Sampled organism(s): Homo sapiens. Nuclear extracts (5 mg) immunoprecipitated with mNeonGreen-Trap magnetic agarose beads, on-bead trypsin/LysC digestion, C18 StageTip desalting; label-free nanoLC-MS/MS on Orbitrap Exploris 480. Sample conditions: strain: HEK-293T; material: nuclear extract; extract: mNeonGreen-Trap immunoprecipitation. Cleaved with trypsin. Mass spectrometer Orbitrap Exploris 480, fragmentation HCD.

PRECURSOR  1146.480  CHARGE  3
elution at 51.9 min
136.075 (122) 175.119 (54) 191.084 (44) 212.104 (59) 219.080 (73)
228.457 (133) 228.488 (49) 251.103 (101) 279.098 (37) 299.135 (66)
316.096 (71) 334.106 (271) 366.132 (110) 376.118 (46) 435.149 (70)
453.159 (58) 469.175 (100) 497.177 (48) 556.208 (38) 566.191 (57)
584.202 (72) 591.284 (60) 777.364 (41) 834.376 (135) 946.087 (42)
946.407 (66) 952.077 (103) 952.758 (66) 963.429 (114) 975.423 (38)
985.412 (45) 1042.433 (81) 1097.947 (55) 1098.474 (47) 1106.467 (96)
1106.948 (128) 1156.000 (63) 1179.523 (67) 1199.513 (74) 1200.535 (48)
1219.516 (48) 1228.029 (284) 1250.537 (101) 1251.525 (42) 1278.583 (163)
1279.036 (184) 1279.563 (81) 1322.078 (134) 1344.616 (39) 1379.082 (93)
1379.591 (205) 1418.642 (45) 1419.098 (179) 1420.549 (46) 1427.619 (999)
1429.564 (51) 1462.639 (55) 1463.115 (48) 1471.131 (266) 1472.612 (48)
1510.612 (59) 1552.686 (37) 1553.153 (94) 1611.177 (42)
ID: MSDYSPNSTGSVQNTSRDMEASEEGWSQNSR
ID confidence: 99%
Alternative assignments: none
Calculated mass: 3436.4168 Da
Backbone bonds with an ion: 20 of 30
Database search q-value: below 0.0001
Species: Homo sapiens
Measured neutral mass: 3436.418 Da
Peak annotations:
136.08 → imm. Y
175.12 → y_1
191.08 → a_2
212.10 → PN internal
219.08 → b_2
251.10 → YS internal
279.10 → DY internal
299.14 → SPN internal
316.10 → b_3-H2O
334.11 → b_3
366.13 → SDY internal
376.12 → DME internal
453.16 → SDYS internal
469.18 → a_4
497.18 → b_4
556.21 → a_5
566.19 → b_5-H2O
584.20 → b_5
591.28 → y_5
777.36 → y_6
834.38 → y_7
946.41 → y_8-NH3
963.43 → y_8
985.41 → y_17++
1042.43 → y_18++
1097.95 → y_19-NH3++
1106.47 → y_19++
1156.00 → y_20++
1199.51 → y_21++
1219.52 → y_22-NH3++
1228.03 → y_22++
1250.54 → y_11
1322.08 → y_24++
1379.08 → y_25++
1379.59 → y_12
1419.10 → y_26-NH3++
1427.62 → y_26++
1462.64 → y_27-NH3++
1471.13 → y_27++
1510.61 → y_13
1552.69 → y_28++